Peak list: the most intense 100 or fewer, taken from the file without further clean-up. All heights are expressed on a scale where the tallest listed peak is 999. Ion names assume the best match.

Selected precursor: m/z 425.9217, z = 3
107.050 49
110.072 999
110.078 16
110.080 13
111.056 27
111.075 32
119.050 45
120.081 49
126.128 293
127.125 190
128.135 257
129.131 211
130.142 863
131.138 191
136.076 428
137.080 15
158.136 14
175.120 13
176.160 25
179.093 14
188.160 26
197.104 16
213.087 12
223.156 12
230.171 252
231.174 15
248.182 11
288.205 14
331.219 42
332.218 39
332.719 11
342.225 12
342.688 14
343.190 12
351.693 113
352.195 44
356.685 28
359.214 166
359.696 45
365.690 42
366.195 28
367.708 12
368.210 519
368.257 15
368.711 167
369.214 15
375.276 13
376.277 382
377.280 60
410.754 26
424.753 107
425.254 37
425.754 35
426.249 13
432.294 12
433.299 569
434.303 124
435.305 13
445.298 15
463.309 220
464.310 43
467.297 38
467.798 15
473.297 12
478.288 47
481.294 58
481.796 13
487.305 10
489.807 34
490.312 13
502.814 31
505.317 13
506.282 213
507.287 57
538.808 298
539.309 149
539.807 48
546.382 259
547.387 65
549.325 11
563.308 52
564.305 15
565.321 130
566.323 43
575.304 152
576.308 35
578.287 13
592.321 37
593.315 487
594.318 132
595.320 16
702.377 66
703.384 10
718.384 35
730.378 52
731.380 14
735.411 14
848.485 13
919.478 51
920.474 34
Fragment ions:
376.28  y1
433.30  y2
546.38  y3
342.23  y4^2
359.21  b1
506.28  b2
593.32  b3
730.38  b4
365.69  b4^2
575.30  b3-18
356.69  b4-18^2
331.22  a1
478.29  a2
565.32  a3
702.38  a4
110.07  imm(H)
120.08  imm(F)
230.17  cleaved tag
126.13  reporter
127.13  reporter
128.14  reporter
129.13  reporter
130.14  reporter
131.14  reporter
231.17  cleaved tag iso1
366.20  b4^2 iso1
377.28  y1 iso1
434.30  y2 iso1
435.31  y2 iso2
507.29  b2 iso1
547.39  y3 iso1
566.32  a3 iso1
576.31  b3-18 iso1
594.32  b3 iso1
595.32  b3 iso2
703.38  a4 iso1
731.38  b4 iso1
Candidate sequences:
#1 (+229.16)-EFSHLGK(+229.16), 99%
Formula: C53[13C]8H96N12[15N]2O15 | Theoretical neutral mass: 1274.7389 Da | Intensity explained: 66% | Bonds covered: 6 of 6 | From protein: Vitamin D-binding protein (GC, P02774) | Location: 31-37 | Taxon: Homo sapiens | Neutral mass: 1274.743 Da

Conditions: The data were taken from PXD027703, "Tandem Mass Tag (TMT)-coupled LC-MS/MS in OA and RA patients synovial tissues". Species of origin: Homo sapiens. The sample: run type: fraction series; material: synovial tissue; mixed groups: rheumatoid arthritis pools and osteoarthritis pools; extract: high pH reversed-phase peptide fraction. The peptides result from digestion with trypsin. Instrument = Q Exactive; fragmentation = HCD.